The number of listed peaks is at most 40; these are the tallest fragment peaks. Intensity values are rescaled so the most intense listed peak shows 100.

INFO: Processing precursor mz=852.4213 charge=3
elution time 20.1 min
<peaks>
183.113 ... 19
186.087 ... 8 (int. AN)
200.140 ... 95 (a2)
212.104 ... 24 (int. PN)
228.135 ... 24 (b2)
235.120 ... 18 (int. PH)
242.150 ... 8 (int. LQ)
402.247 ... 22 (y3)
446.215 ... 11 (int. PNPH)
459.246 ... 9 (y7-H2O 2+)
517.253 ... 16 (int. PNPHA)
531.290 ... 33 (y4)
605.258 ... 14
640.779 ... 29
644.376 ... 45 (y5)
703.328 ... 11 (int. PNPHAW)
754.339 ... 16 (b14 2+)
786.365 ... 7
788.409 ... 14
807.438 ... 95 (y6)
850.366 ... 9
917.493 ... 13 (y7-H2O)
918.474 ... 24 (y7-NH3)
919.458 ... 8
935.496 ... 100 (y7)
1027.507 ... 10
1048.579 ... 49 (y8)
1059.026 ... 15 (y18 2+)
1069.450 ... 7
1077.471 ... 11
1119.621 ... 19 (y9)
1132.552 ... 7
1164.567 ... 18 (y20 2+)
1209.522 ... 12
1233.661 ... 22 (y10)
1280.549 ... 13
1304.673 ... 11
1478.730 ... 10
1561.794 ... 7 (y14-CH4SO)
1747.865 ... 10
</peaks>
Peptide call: NLPNPHAWM(+15.99)SSANALQYIENIR (high, 98%)
Elemental formula: C112H171N33O34S | Theoretical neutral mass: 2554.2387 Da | Precursor error: +1.3 ppm | Share of listed intensity explained: 79% | Precursor neutral mass: 2554.242 Da

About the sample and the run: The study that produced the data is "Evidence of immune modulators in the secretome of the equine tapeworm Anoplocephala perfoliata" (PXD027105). Experimental condition: organism: Anoplocephala perfoliata; material: excretory-secretory products (culture supernatant of adult worms); medium: supplemented DMEM; time: 5 h in vitro maintenance. The peptides come from proteins digested with trypsin. Instrument = Q Exactive HF.